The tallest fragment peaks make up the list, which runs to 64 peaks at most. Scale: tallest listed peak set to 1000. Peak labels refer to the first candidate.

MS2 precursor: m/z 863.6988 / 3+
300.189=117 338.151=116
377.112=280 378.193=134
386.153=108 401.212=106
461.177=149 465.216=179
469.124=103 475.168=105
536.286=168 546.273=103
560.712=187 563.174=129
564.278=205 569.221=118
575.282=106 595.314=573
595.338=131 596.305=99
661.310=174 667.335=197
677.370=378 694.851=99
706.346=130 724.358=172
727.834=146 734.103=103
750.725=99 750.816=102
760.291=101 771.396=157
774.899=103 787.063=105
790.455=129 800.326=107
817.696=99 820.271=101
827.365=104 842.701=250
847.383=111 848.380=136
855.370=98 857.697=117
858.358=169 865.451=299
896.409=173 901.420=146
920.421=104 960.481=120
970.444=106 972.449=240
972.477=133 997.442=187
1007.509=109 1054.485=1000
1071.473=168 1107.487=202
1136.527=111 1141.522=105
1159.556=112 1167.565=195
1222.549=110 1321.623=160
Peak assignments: 377.112 = b3 | 563.174 = b5 | 661.310 = y11++ | 820.271 = b8-H2O | 857.697 = parent-H2O+++ | 901.420 = y7 | 970.444 = y17++ | 972.449 = y8 | 1054.485 = y9-NH3 | 1071.473 = y19++ | 1141.522 = y10-NH3 | 1321.623 = y11
Match: M(ox)NDADSTSVEAMYSVASQC(cam)LHEK [fairly confident]
Calculated monoisotopic mass: 2588.0829 Da
Precursor error: -3.2 ppm
Bonds covered: 7 of 22
Species: Homo sapiens
Observed mass: 2588.075 Da
Order taken from the database: M1-D3, T7-M12, Y13-V15, S17-K23

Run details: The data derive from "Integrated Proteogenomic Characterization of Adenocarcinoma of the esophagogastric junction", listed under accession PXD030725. Sampled organism(s): Homo sapiens. Experimental condition: material: esophagogastric junction tissue. Enzyme used for proteolysis: trypsin. Source instrument: autoflex.